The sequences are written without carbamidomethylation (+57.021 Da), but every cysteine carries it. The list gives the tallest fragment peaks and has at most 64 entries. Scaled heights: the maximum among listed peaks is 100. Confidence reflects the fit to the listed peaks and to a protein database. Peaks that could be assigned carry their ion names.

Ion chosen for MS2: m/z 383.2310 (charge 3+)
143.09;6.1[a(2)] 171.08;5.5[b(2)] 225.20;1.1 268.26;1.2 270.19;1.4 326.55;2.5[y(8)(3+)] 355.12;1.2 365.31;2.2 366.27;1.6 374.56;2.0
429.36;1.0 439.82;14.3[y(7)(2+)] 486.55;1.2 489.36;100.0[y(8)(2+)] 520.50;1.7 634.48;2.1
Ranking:
1) GIVDLDTLK[Label:13C(6)15N(2)]R[Label:13C(6)15N(4)] (0.75)

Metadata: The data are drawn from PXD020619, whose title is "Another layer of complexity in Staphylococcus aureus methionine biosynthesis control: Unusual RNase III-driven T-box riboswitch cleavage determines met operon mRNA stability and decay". Organism: Staphylococcus aureus subsp. aureus str. Newman. Protease for the digest: trypsin. The fragmentation method was CID. Expect fragment mass errors of up to 0.5 m/z.